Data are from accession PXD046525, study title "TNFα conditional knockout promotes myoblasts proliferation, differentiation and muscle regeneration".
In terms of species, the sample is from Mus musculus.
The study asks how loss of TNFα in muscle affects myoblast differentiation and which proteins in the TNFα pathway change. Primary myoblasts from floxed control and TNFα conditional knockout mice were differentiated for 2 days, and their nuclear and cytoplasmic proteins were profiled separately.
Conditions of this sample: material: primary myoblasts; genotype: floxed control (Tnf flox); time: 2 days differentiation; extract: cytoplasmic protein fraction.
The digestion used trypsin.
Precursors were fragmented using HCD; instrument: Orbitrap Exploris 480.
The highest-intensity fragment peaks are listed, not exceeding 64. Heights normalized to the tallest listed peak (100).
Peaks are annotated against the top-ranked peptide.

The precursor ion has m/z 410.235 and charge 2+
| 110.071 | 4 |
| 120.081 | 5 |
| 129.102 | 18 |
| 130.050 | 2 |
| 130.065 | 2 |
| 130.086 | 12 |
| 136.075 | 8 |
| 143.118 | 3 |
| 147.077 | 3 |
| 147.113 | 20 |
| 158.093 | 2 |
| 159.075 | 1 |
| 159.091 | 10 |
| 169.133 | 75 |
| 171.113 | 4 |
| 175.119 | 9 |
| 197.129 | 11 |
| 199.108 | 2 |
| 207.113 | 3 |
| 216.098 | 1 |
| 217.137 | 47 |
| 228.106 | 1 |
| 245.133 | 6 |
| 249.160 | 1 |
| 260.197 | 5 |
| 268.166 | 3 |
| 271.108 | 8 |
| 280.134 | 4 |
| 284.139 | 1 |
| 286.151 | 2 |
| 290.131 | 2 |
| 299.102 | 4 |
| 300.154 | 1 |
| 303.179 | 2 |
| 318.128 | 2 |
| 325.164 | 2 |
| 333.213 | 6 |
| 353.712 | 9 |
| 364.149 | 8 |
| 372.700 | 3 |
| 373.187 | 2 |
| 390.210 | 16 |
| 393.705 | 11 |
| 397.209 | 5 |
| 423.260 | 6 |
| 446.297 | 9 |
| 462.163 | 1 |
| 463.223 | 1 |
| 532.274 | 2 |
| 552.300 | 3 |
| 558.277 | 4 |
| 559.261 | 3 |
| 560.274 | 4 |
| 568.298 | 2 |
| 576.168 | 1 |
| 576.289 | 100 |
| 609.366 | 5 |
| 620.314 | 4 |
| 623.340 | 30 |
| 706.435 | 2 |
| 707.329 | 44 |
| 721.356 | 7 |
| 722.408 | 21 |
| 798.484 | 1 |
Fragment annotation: 147.113 [y1], 260.197 [y2], 423.260 [y3], 552.300 [y4], 623.340 [y5], 722.408 [y6], 197.129 [b2], 268.166 [b3], 397.209 [b4], 560.274 [b5], 129.102 [y1-H2O], 130.086 [y1-NH3], 169.133 [a2], 532.274 [a5], 300.154 [internal-VAE], 364.149 [internal-AEY], 136.075 [Y immonium]
Proposed peptide: PVAEYLK (prob. 99%)
Formula: C39H62N8O11; Intensity explained: 39%; Cleavages seen: 6 of 6; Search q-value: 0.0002; Protein match: Adenylyl cyclase-associated protein 1 (Cap1, P40124); Species: Mus musculus; Residues whose order the peaks leave open: none